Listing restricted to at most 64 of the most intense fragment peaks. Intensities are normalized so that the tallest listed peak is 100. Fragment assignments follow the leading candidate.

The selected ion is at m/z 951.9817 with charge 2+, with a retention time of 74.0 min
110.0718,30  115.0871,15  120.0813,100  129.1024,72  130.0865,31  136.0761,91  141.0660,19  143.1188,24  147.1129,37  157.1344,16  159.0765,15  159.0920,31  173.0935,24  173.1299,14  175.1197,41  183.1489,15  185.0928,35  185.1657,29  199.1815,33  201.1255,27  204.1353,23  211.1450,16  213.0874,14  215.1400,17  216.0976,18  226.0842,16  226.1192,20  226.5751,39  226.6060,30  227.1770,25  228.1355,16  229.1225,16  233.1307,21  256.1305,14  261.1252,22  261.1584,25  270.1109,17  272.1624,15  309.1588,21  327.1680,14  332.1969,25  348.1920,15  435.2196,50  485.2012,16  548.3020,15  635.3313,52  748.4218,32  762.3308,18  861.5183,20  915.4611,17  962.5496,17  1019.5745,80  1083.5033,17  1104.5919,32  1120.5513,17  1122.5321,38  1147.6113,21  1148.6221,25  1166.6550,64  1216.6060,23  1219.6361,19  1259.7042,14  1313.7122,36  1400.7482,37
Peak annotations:
147.1129,y1 +K
204.1353,y2 +G
261.1584,y3 +G
348.1920,y4 +S
435.2196,y5 +S
548.3020,y6 +I
635.3313,y7 +S
748.4218,y8 +L
861.5183,y9 +I
962.5496,y10 +T
1019.5745,y11 +G
1166.6550,y12 +F
1313.7122,y13 +F
1400.7482,y14 +S
159.0765,b2 +GT
129.1024,y1-18
130.0865,y1-17
1148.6221,y12-18
141.0660,b2-18
270.1109,b3-18
485.2012,b5-18
173.1299,internal LS-28
199.1815,internal IL-28
201.1255,internal LS
215.1400,internal TI
216.0976,internal NT
227.1770,internal IL
272.1624,internal GTI
120.0813,immonium F
Top hit: GTENTSFFGTILSISSGGK
Certainty: confident, 99%
Modified residues: none | Monoisotopic mass: 1901.9371 Da | Mass error: +6.2 ppm | Explained intensity: 53% | Cleavages seen: 15 of 18 | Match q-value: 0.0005 | Observed mass: 1901.949 Da | Order not fixed by the main ion series: G1-T2, E3-T5

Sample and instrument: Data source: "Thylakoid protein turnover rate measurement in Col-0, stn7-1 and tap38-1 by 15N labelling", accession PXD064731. Sample origin: Arabidopsis thaliana. Digest: trypsin. Run on Orbitrap Exploris 240, fragmented with HCD.